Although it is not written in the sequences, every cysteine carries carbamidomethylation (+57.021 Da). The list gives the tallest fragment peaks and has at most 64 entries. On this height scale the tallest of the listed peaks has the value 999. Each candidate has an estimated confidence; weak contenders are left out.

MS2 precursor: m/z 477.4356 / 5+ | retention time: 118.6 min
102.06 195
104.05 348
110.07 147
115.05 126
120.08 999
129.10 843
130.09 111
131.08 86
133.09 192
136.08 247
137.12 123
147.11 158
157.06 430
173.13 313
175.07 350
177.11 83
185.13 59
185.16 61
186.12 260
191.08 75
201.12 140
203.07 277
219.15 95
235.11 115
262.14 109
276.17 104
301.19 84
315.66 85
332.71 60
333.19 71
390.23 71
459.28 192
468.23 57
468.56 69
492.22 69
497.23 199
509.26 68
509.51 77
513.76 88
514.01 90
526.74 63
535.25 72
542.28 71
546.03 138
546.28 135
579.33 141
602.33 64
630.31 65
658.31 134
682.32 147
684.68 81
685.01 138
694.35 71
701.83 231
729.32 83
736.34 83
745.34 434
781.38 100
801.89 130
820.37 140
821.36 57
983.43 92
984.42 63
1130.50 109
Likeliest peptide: SDFGKFVLSSGKFYGDEEKDK
Match probability: 0.99
Alternative assignments: n/a
PTMs: none | Molecular formula: C108H159N25O36 | Mass error: +1.5 ppm | Share of listed intensity explained: 62% | Bonds covered: 13 of 20 | Protein's organism: Homo sapiens | Neutral mass: 2382.142 Da | Residues whose order the peaks leave open: S1-D2, F3-K5, G11-K12, G15-E18
Peaks accounted for:
mz,ion
120.08,F immonium
129.10,y1-H2O
745.34,y13^2
175.07,a2
173.13,internal LS-CO
203.07,b2
186.12,internal GK
136.08,Y immonium
701.83,y12^2
497.23,y13^3
102.06,E immonium
147.11,y1
682.32,b6
820.37,y7
201.12,internal LS
658.31,y11^2
801.89,y14^2
130.09,y1-NH3
1130.50,y9
262.14,y2
276.17,internal KF
781.38,b7
983.43,y8
315.66,y5-H2O^2
736.34,y13-H2O^2
535.25,b5
390.23,y3
492.22,y8^2
630.31,y5-H2O

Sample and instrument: Organism: Homo sapiens. Recorded for this sample: material: prostate tissue (FFPE radical prostatectomy); extract: whole cell protein extract, SAX fractionated; method: Super-SILAC spike-in reference, Q Exactive. Proteins were cut into peptides with trypsin. The data were collected using HCD fragmentation.